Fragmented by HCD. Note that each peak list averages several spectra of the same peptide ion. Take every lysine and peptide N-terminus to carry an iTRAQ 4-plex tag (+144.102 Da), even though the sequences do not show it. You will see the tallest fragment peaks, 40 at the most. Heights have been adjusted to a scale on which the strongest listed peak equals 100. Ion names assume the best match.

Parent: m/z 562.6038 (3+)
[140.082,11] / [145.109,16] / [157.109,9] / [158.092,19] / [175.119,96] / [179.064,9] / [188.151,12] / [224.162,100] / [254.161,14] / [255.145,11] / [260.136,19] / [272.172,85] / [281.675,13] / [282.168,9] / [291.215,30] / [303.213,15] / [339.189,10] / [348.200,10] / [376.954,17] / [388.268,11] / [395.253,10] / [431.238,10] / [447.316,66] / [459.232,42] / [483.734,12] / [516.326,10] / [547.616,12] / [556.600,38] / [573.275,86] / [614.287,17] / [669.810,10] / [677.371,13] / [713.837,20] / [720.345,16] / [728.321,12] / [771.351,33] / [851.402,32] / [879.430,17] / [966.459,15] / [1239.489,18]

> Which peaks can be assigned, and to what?
175.119 (y1); 447.316 (y2); 224.162 (y2 2+); 281.675 (y3 2+); 677.371 (y4); 339.189 (y4 2+); 879.430 (y6); 966.459 (y7); 483.734 (y7 2+); 614.287 (y9 2+); 713.837 (y11 2+); 260.136 (b1); 459.232 (b3); 573.275 (b4); 720.345 (b5); 1239.489 (b10); 157.109 (y1-H2O); 158.092 (y1-NH3); 669.810 (y10-NH3 2+); 431.238 (a3); 556.600 (prec-H2O 3+); 145.109 (tag ion)

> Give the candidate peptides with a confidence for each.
{"DAQNFSSDDDKR": "secure"}

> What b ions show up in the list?
b1, b3, b4, b5 and b10.

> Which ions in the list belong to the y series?
y1, y2, y3, y4, y6, y7, y9 and y11.